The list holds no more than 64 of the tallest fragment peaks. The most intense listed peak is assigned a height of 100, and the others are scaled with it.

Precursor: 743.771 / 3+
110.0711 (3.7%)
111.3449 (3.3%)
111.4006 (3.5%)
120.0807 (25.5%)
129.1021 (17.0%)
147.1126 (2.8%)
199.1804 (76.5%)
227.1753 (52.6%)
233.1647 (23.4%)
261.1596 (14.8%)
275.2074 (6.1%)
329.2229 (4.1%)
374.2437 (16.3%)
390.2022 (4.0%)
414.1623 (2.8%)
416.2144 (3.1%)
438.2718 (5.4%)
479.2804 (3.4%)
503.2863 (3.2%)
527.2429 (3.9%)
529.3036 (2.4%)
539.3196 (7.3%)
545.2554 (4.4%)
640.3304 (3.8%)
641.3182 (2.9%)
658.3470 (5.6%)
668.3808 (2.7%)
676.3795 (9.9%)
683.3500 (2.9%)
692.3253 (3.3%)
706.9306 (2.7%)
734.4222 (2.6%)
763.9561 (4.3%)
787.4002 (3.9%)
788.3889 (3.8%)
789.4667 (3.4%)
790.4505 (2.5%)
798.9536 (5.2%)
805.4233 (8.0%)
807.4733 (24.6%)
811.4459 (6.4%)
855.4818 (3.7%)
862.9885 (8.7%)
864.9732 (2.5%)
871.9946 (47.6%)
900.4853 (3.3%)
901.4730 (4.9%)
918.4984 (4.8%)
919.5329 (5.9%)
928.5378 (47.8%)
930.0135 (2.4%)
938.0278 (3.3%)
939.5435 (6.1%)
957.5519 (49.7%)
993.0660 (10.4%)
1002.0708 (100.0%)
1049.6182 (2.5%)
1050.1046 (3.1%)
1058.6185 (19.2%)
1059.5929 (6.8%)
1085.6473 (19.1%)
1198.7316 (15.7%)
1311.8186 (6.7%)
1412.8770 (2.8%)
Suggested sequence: ILFLESNTLLKPAIHTYKK
Probability correct: 99%
Other candidates: none
Modifications: none
Calculated monoisotopic mass: 2228.2933 Da
Share of listed intensity explained: 86%
Backbone bonds with an ion: 17 of 18
Taxon: Akkermansia muciniphila
Peak identities: immonium H = 110.0711, immonium F = 120.0807, y1-H2O = 129.1021, y1 = 147.1126, a2 = 199.1804, b2 = 227.1753, y4-H2O²⁺ = 261.1596, y2 = 275.2074, b3 = 374.2437, FLE internal = 390.2022, SNTL internal = 416.2144, y3 = 438.2718, y8²⁺ = 479.2804, LFLE internal = 503.2863, y4 = 539.3196, y17³⁺ = 668.3808, y5 = 676.3795, PAIHTY internal = 683.3500, y12²⁺ = 706.9306, y13²⁺ = 763.9561, y6 = 789.4667, y14-NH3²⁺ = 798.9536, y14²⁺ = 807.4733, y15-H2O²⁺ = 862.9885, y15²⁺ = 871.9946, b8-H2O = 900.4853, b8-NH3 = 901.4730, b8 = 918.4984, y16-H2O²⁺ = 919.5329, y16²⁺ = 928.5378, y8-H2O = 939.5435, y8 = 957.5519, y17-H2O²⁺ = 993.0660, y17²⁺ = 1002.0708, y18-H2O²⁺ = 1049.6182, y18-NH3²⁺ = 1050.1046, y18²⁺ = 1058.6185, y9 = 1085.6473, y10 = 1198.7316, y11 = 1311.8186, y12 = 1412.8770

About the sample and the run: Sample: Akkermansia muciniphila ATCC BAA-835. The peptides result from digestion with trypsin. Mass spectrometer Orbitrap Exploris 480, fragmentation HCD.